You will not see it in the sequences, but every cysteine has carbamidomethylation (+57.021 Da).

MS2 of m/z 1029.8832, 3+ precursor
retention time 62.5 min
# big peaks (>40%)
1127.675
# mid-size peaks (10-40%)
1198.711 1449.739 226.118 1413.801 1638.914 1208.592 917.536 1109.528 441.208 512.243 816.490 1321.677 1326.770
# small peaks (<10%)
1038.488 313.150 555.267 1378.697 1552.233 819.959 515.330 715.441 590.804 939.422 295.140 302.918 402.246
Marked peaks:
| m/z | ion |
|---|---|
| 402.246 | y3 +NIR |
| 515.330 | y4 +I |
| 715.441 | y6 +TV |
| 816.490 | y7 +T |
| 917.536 | y8 +T |
| 1127.675 | y10 +PL |
| 1198.711 | y11 +A |
| 1326.770 | y12 +Q |
| 1413.801 | y13 +S |
| 1638.914 | y15 +PQ |
| 819.959 | y15 2+ |
| 939.422 | b7 |
| 1038.488 | b8 +V |
| 1109.528 | b9 +A |
| 555.267 | b9 2+ |
| 1208.592 | b10 +V |
| 1321.677 | b11 +L |
| 1378.697 | b12 +G |
| 1449.739 | b13 +A |
| 226.118 | PQ internal |
| 295.140 | PQS-H2O internal |
| 313.150 | PQS internal |
| 441.208 | PQSQ internal |
| 512.243 | PQSQA internal |
Leading candidate: [Acetyl]-MIKEEHEVAVLGAPQSQAPLTTTVINIR
Probability: 80%
Competing matches: MIK[Acetyl]EEHEVAVLGAPQSQAPLTTTVINIR (prob. 20%)
These differ only in where the modification sits.

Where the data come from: The sample analysed here came from Bos taurus. The sample: strain: TBL20 (BL20 infected with Theileria annulata Hissar); material: extracellular vesicles from culture supernatant; treatment: Theileria annulata infection; time: 12 hours conditioning; medium: RPMI with 20% EV-depleted fetal calf serum; extract: ultracentrifugation EV pellet, tryptic digest. Enzyme used for proteolysis: trypsin. Measured on Q Exactive.